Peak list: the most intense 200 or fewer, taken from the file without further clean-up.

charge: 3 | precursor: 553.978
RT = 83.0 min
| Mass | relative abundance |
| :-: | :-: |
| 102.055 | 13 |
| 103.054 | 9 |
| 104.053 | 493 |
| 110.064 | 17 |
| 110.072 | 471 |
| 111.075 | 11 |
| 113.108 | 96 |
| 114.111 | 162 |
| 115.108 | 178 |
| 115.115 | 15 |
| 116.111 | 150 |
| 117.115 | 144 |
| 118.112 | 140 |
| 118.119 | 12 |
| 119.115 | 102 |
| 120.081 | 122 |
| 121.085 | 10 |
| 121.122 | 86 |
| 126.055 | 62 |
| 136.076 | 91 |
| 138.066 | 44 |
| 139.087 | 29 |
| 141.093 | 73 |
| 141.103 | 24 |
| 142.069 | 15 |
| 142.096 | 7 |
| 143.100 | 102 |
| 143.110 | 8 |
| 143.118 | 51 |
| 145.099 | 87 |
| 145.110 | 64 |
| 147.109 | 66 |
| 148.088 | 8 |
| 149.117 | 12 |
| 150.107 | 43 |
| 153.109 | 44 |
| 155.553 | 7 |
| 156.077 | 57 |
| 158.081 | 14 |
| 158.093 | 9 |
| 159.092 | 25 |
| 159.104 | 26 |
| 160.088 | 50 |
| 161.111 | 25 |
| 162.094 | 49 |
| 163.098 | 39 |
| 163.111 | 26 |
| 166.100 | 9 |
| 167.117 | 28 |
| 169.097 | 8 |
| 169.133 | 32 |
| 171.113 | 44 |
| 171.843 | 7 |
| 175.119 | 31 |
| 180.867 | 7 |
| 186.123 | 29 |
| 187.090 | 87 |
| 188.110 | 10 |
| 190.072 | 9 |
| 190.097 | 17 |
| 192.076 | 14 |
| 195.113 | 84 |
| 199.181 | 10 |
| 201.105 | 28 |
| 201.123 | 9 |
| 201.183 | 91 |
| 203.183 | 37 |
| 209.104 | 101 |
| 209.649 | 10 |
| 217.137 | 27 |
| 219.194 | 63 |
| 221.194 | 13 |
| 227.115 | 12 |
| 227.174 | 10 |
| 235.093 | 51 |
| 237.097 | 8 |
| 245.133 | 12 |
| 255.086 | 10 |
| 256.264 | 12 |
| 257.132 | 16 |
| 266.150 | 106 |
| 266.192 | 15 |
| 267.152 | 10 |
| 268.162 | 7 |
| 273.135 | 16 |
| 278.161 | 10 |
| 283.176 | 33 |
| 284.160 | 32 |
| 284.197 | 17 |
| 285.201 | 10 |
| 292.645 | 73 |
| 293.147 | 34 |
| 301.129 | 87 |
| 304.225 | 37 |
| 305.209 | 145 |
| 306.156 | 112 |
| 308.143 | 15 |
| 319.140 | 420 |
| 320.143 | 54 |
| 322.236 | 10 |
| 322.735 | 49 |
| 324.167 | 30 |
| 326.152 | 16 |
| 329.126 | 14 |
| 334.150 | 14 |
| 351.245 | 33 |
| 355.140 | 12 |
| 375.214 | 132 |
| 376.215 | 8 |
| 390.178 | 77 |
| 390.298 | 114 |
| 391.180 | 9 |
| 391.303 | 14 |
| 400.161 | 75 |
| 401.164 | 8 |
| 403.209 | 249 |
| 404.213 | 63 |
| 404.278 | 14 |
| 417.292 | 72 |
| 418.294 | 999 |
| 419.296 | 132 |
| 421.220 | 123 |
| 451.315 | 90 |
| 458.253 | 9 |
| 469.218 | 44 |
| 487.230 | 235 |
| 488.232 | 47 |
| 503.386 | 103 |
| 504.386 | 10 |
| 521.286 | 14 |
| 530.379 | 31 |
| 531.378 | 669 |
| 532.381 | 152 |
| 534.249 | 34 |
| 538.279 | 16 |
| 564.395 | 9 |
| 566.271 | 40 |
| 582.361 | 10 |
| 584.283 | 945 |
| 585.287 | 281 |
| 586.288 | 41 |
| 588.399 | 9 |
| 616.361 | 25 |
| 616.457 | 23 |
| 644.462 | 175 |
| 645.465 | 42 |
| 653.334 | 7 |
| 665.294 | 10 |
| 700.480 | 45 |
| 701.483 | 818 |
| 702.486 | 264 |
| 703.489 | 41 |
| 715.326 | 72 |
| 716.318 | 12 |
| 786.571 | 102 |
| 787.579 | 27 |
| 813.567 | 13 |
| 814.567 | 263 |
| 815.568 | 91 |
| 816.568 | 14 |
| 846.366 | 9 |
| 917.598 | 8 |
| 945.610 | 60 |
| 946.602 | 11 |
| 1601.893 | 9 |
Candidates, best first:
* (+304.21)-LILGLMMPPAHY	confident, 99%
Mods: an iTRAQ 8-plex tag on the N-terminus | Chemical formula: C71[13C]7H126N17[15N]O17S2 | Calculated monoisotopic mass: 1658.9195 Da | Matched intensity: 76% | Backbone bonds with an ion: 10 of 11 | From protein: Annexin A6 (ANXA6, P08133) | Protein positions: 428-439 | Protein's organism: Homo sapiens | Precursor neutral mass: 1658.912 Da | Specificity: one end was not made by the enzyme
Peak assignments: 319.140 -> y2; 390.178 -> y3; 487.230 -> y4; 584.283 -> y5; 292.645 -> y5++; 715.326 -> y6; 846.366 -> y7; 418.294 -> b1; 531.378 -> b2; 644.462 -> b3; 701.483 -> b4; 814.567 -> b5; 945.610 -> b6; 301.129 -> y2-H2O; 469.218 -> y4-H2O; 390.298 -> a1; 503.386 -> a2; 616.457 -> a3; 786.571 -> a5; 141.103 -> int(PA-CO); 143.118 -> int(LG-CO); 167.117 -> int(PP-CO); 169.097 -> int(PA); 171.113 -> int(LG); 195.113 -> int(PP); 199.181 -> int(IL-CO); 209.104 -> int(AH); 217.137 -> int(LM-CO); 227.174 -> int(IL); 245.133 -> int(LM); 266.150 -> int(PPA); 284.197 -> int(ILG); 306.156 -> int(PAH); 326.152 -> int(MPP); 403.209 -> int(PPAH); 104.053 -> imm. M; 110.072 -> imm. H; 136.076 -> imm. Y; 113.108 -> reporter ion; 114.111 -> reporter ion; 115.108 -> reporter ion; 115.115 -> reporter ion; 116.111 -> reporter ion; 117.115 -> reporter ion; 118.112 -> reporter ion; 118.119 -> reporter ion; 119.115 -> reporter ion; 121.122 -> reporter ion; 111.075 -> imm. H M+1; 267.152 -> int(PPA) M+1; 293.147 -> y5++ M+1; 320.143 -> y2 M+1; 391.180 -> y3 M+1; 391.303 -> a1 M+1; 404.213 -> int(PPAH) M+1; 419.296 -> b1 M+1; 488.232 -> y4 M+1; 504.386 -> a2 M+1; 532.381 -> b2 M+1; 585.287 -> y5 M+1; 586.288 -> y5 M+2; 645.465 -> b3 M+1; 702.486 -> b4 M+1; 703.489 -> b4 M+2; 787.579 -> a5 M+1; 815.568 -> b5 M+1; 816.568 -> b5 M+2

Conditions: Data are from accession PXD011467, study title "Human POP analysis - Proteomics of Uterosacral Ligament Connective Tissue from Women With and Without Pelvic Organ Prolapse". The analysed material came from Homo sapiens. Recorded for this sample: material: uterosacral ligament connective tissue. Proteolysis: trypsin. The spectra were recorded on Q Exactive.